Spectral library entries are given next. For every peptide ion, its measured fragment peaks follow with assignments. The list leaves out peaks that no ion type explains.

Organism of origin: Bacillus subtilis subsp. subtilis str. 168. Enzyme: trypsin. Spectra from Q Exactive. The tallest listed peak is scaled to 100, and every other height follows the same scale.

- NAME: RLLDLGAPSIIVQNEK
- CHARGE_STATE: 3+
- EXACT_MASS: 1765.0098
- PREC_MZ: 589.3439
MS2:
129.103, 3 [y1-H2O]; 130.087, 2 [y1-NH3]; 147.113, 8 [y1]; 157.097, 15 [PS-CO internal]; 167.082, 19 [PS-H2O internal]; 173.128, 2 [SI-CO internal]; 185.092, 22 [PS internal]; 185.165, 4 [IV-CO internal];
199.181, 6 [LL-CO internal]; 201.123, 2 [SI internal]; 213.159, 3 [IV internal]; 226.081, 1 [NE-H2O internal]; 227.176, 2 [LL internal]; 228.135, 6 [VQ internal]; 243.109, 3 [QN internal]; 244.094, 2 [NE internal];
258.145, 3 [y2-H2O]; 276.154, 2 [y2]; 280.165, 11 [PSI-H2O internal]; 298.177, 13 [PSI internal]; 334.708, 4 [b6²⁺]; 341.218, 3 [IVQ internal]; 370.226, 2 [b7²⁺]; 373.170, 3 [y3-NH3];
390.199, 18 [y3]; 411.261, 5 [PSII internal]; 471.223, 2 [VQNE internal]; 498.305, 32 [b4]; 500.245, 6 [y4-H2O]; 501.232, 15 [y4-NH3]; 509.808, 1 [b10-H2O²⁺]; 518.256, 21 [y4];
611.386, 7 [b5]; 617.326, 54 [y5]; 668.410, 58 [b6]; 711.453, 63 [a7]; 730.411, 46 [y6]; 739.448, 100 [b7]; 843.495, 19 [y7]; 895.533, 3 [a9];
905.519, 21 [b9-H2O]; 923.530, 16 [b9]; 930.527, 27 [y8]; 1027.581, 13 [y9]; 1036.615, 12 [b10]
Conf.: 0.99

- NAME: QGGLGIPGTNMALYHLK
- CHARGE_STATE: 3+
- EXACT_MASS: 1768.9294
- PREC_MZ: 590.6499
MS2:
104.053, 15 [immonium M]; 110.072, 68 [immonium H]; 129.102, 40 [y1-H2O]; 130.086, 33 [y1-NH3]; 136.076, 47 [immonium Y]; 147.113, 39 [y1]; 169.061, 13 [b2-NH3]; 228.134, 14 [GGL internal];
260.198, 23 [y2]; 339.165, 34 [b4-NH3]; 370.173, 23 [PGTN internal]; 395.203, 45 [b5-H2O]; 396.189, 100 [b5-NH3]; 397.255, 41 [y3]; 413.217, 14 [b5]; 414.213, 22 [LYH internal];
508.289, 76 [b6-H2O]; 560.321, 32 [y4]; 673.400, 29 [y5]; 744.440, 66 [y6]; 989.518, 19 [y8]; 1244.657, 48 [y11]
Conf.: 0.99

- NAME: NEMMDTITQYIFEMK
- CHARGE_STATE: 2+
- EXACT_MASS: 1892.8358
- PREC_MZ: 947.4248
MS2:
102.056, 12 [immonium E]; 104.053, 31 [immonium M]; 120.081, 10 [immonium F]; 129.102, 10 [y1-H2O]; 136.076, 14 [immonium Y]; 147.113, 17 [y1]; 215.141, 3 [TI internal]; 216.098, 42 [a2];
226.083, 23 [b2-H2O]; 230.114, 10 [TQ internal]; 244.093, 100 [b2]; 247.076, 4 [MD internal]; 277.121, 3 [FE internal]; 278.153, 24 [y2]; 347.137, 4 [a3]; 358.108, 6 [b3-NH3];
375.132, 55 [b3]; 378.114, 6 [MMD internal]; 389.184, 6 [y3-H2O]; 393.176, 9 [TQY internal]; 407.198, 10 [y3]; 554.266, 34 [y4]; 667.343, 10 [y5]; 830.403, 10 [y6];
958.477, 4 [y7]; 1059.520, 30 [y8]; 1172.619, 10 [y9]; 1273.633, 7 [y10]; 1388.674, 13 [y11]; 1519.733, 8 [y12]
Conf.: 0.99